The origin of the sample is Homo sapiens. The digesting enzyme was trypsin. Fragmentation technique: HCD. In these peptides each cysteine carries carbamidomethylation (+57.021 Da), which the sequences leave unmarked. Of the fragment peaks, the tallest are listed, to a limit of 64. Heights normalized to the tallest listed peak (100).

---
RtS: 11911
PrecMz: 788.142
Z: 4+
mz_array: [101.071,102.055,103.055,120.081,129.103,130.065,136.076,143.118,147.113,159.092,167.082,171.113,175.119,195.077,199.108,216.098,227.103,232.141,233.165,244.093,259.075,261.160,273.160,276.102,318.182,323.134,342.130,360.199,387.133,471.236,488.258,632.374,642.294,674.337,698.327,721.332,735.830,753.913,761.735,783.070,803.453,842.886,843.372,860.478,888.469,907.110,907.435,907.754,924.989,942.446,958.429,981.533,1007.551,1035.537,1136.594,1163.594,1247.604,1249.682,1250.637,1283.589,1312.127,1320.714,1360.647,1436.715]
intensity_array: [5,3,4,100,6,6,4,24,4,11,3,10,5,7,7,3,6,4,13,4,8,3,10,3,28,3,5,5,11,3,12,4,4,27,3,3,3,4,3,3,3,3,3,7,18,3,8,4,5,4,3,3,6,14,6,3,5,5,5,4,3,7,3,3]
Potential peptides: {"GLFLPEDENLREKGDWSQFTLWQQGR": 0.99}
Elemental formula: C142H209N39O43
Calculated mass: 3148.5366 Da
Bond coverage: 12 of 25
Protein: Aspartyl/asparaginyl beta-hydroxylase (ASPH, Q12797)
Protein's organism: Homo sapiens
Order not fixed by the main ion series: G1-L2, L4-D15, T20-L21
Peaks accounted for: immonium Q at 101.071; immonium E at 102.055; immonium F at 120.081; a2 at 143.118; immonium W at 159.092; b2 at 171.113; y1 at 175.119; PE-CO internal at 199.108; SQ internal at 216.098; PE internal at 227.103; y2 at 232.141; LF-CO internal at 233.165; EN internal at 244.093; LF internal at 261.160; b3 at 318.182; PED internal at 342.130; y3 at 360.199; y4-NH3 at 471.236; y4 at 488.258; y5 at 674.337; y7 at 888.469; y8 at 1035.537; y9 at 1163.594; y10 at 1250.637; y11 at 1436.715
Probably mixed in: QM(ox)QLENVSVALEFLDRESIK (3+), giving y1 at 147.113; b2 at 276.102; y5 at 632.374; y8 at 1007.551; y9 at 1136.594; y10 at 1249.682; y11 at 1320.714